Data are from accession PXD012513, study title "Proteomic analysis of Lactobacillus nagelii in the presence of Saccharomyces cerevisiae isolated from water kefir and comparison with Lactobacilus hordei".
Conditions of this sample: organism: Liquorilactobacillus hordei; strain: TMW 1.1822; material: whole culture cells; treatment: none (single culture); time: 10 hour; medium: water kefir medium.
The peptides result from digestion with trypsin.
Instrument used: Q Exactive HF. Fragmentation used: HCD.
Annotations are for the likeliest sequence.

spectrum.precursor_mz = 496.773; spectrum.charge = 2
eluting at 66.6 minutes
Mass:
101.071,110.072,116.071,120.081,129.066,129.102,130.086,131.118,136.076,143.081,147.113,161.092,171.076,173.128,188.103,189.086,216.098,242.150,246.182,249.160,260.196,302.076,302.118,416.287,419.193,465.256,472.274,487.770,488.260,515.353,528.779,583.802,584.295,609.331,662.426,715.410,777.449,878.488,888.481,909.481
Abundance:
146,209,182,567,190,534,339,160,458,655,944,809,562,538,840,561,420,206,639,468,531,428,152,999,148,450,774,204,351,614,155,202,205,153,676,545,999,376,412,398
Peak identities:
147.113,y1 +K
260.196,y2 +I
416.287,y4 +GV
515.353,y5 +V
662.426,y6 +F
777.449,y7 +D
878.488,y8 +T
216.098,b2 +NT
129.102,y1-H2O
130.086,y1-NH3
188.103,a2
487.770,prec-H2O 2+
488.260,prec-NH3 2+
419.193,DFVG internal
120.081,imm. F
Match: NTDFVGVIK (near certain, 99%)
Calculated mass: 991.5338 Da | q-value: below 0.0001 | Taxon: Liquorilactobacillus hordei | Precursor neutral mass: 991.531 Da | Order not shown by the fragments: G6-V7